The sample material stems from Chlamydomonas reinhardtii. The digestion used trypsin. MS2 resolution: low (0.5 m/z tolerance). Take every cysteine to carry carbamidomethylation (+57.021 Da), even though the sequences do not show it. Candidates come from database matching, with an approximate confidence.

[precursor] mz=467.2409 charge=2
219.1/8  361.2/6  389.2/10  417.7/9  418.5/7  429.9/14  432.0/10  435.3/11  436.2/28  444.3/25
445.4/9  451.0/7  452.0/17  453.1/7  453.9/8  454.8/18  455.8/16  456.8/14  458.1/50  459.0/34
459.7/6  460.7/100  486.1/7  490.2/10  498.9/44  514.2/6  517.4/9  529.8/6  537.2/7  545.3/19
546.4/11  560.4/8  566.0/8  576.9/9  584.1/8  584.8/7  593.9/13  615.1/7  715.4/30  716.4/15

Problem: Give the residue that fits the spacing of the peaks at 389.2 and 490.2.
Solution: Gap: 101.0 | Match: threonine (T) | Residue mass: 101.0

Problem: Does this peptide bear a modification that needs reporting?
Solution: Yes, it is modified: oxidation on M2.

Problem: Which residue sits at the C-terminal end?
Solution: R, arginine.

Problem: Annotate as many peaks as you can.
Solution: 444.3 y4 | 545.3 y5 | 715.4 y7 | 432.0 y8 2+ | 219.1 b2 | 389.2 b4 | 490.2 b5 | 361.2 a4 | 458.1 precursor-H2O 2+ | 445.4 y4 M+1 | 716.4 y7 M+1

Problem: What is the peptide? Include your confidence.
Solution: AM[Oxidation]GLTPATR (prob. 0.95)

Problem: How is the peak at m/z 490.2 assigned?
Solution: At m/z 490.2: b5, corresponding to the first 5 residues (AMGLT), charge 1+.

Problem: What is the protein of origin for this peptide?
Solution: NAD(P)-binding domain-containing protein (CHLRE_13g608000v5, A0A2K3D1L4), residues 77 to 85.

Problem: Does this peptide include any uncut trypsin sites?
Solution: Missed cleavages: none.

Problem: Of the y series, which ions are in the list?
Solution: y4, y5, y7 and y8.